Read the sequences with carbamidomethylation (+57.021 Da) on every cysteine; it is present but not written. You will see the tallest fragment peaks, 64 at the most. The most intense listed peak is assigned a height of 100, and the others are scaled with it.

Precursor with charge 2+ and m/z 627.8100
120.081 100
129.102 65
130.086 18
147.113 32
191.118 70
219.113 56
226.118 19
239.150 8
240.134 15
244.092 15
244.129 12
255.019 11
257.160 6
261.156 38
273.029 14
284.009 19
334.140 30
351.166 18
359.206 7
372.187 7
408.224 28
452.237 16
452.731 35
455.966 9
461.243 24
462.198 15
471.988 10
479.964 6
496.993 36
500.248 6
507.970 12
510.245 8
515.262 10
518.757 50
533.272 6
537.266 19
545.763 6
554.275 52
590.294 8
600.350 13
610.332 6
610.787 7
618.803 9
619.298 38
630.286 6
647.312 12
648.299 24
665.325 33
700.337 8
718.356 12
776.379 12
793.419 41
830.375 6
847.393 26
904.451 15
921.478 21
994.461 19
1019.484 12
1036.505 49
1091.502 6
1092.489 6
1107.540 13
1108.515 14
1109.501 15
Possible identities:
#1 FADQKQEFNK: 0.99
PTMs: none | Theoretical neutral mass: 1253.6041 Da | From protein: Adenosylhomocysteinase 3 (AHCYL2, Q96HN2) | Position in protein: 125-134 | Observed mass: 1253.605 Da | Order taken from the database: none
Peak annotations:
120.08  imm(F)
191.12  a2
129.10  y1-H2O
219.11  b2
554.28  y9²⁺
518.76  y8²⁺
1036.51  y8
793.42  y6
261.16  y2
619.30  p-NH3²⁺
452.73  y7-NH3²⁺
665.33  y5
147.11  y1
334.14  b3
408.22  y3
847.39  b7
648.30  y5-NH3
461.24  y7²⁺
921.48  y7
537.27  y4
994.46  b8
351.17  b6-NH3²⁺
130.09  y1-NH3
452.24  y7-H2O²⁺
462.20  b4
904.45  y7-NH3
244.09  DQ internal
1108.52  b9
1107.54  y9
244.13  y2-NH3
1019.48  y8-NH3
718.36  b6
647.31  y5-H2O
618.80  p-H2O²⁺
510.25  y8-NH3²⁺
590.29  b5
700.34  b6-H2O
372.19  DQK internal
545.76  y9-NH3²⁺
830.38  b7-NH3
500.25  DQKQ internal
533.27  KQEF internal
257.16  QK internal

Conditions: The sample analysed here came from Homo sapiens. How were the ions fragmented? By HCD.